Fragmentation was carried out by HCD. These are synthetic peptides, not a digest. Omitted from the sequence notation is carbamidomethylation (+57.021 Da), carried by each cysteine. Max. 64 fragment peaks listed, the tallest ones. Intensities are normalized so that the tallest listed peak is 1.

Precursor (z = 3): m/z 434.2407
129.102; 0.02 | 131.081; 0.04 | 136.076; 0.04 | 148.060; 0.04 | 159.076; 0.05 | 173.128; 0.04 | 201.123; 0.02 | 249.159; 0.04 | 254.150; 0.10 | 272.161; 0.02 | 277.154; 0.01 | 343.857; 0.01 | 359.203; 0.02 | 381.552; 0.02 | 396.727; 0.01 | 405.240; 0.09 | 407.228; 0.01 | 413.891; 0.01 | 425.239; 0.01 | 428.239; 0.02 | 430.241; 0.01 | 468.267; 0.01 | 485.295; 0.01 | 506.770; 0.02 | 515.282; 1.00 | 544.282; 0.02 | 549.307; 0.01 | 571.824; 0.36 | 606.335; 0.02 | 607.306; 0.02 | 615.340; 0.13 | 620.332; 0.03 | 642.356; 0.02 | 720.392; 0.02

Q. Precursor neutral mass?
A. The calculation (m/z − 1.00728) × 3 returns 1299.700 Da.

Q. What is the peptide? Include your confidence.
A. ASLYGPNIGRPR (near certain, 99%)

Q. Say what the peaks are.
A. 485.295 -> y4, 405.240 -> y7²⁺, 343.857 -> y9³⁺, 571.824 -> y10²⁺, 381.552 -> y10³⁺, 615.340 -> y11²⁺, 159.076 -> b2, 272.161 -> b3, 515.282 -> b10²⁺, 468.267 -> y4-NH3, 396.727 -> y7-NH3²⁺, 425.239 -> y8-NH3²⁺, 606.335 -> y11-H2O²⁺, 254.150 -> b3-H2O, 131.081 -> a2, 428.239 -> parent-H2O³⁺, 173.128 -> internal SL-CO, 201.123 -> internal SL, 249.159 -> internal LY-CO, 277.154 -> internal LY, 136.076 -> immonium Y